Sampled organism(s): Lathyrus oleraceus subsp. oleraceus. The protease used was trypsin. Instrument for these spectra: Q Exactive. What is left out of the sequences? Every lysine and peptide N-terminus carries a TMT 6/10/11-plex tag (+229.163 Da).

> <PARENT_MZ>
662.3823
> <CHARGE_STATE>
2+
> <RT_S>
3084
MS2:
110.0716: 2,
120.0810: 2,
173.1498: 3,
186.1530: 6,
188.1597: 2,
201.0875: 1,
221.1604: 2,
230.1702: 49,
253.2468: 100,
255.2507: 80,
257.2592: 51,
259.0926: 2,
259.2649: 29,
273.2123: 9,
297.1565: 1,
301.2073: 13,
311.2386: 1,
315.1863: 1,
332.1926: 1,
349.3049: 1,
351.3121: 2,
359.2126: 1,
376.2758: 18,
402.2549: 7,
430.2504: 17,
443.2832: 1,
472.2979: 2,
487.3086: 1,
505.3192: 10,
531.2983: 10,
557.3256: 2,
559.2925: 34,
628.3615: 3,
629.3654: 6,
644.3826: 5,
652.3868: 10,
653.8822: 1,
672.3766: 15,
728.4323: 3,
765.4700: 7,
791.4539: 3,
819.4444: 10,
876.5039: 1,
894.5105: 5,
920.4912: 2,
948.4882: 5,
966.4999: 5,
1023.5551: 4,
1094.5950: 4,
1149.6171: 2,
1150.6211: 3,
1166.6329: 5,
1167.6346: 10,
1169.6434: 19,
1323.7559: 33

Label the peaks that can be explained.
| m/z | ion |
|---|---|
| 376.2758 | y1+ +K |
| 505.3192 | y2+ +E |
| 652.3868 | y3+ +F |
| 765.4700 | y4+ +L |
| 894.5105 | y5+ +E |
| 1023.5551 | y6+ +E |
| 301.2073 | b1+ +A |
| 430.2504 | b2+ +E |
| 559.2925 | b3+ +E |
| 672.3766 | b4+ +L |
| 819.4444 | b5+ +F |
| 948.4882 | b6+ +E |
| 487.3086 | y2-H2O+ |
| 876.5039 | y5-H2O+ |
| 273.2123 | a1+ |
| 402.2549 | a2+ |
| 531.2983 | a3+ |
| 644.3826 | a4+ |
| 791.4539 | a5+ |
| 920.4912 | a6+ |
| 1323.7559 | precursor+ |
| 120.0810 | F immonium |
| 230.1702 | cleaved tag |

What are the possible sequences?
AEELFEK
Probability: 99%

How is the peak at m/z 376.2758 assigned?
The m/z 376.2758 peak is y1+, meaning the last residue (K), charge 1+.

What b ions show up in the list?
b1, b2, b3, b4, b5 and b6.

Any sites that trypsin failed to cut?
Missed sites: 0.